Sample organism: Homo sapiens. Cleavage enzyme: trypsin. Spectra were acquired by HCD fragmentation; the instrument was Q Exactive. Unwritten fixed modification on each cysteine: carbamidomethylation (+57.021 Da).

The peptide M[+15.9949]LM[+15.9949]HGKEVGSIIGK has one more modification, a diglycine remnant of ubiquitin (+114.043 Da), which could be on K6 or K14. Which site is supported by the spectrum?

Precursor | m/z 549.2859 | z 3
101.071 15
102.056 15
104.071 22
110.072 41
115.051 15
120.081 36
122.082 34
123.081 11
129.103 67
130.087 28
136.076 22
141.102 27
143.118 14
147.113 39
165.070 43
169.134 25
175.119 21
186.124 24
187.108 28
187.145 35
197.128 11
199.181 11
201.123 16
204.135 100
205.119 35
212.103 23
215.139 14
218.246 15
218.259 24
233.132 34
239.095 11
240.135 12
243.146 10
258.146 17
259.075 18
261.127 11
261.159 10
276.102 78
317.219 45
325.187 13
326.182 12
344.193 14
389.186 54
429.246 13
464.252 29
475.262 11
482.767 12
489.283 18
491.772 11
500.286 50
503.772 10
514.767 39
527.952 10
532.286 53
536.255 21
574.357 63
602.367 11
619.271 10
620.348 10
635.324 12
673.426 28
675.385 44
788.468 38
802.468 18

With the modification at K6, the peptide reads M[+15.9949]LM[+15.9949]HGK[+114.0429]EVGSIIGK. A fit to y2 at 204.135, y3 at 317.219 and y6 at 574.357 is obtained with K6 and not with K14.

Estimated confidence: 0.99
Interpreted peaks: 102.056 E immonium, 110.072 H immonium, 129.103 y1-H2O, 130.087 y1-NH3, 147.113 y1, 186.124 y2-H2O, 187.108 y2-NH3, 197.128 b2-CH4SO, 204.135 y2, 233.132 a2, 240.135 internal GSI-H2O, 258.146 internal GSI, 261.127 b2, 317.219 y3, 527.952 parent-CH4SO+++, 574.357 y6, 673.426 y7, 802.468 y8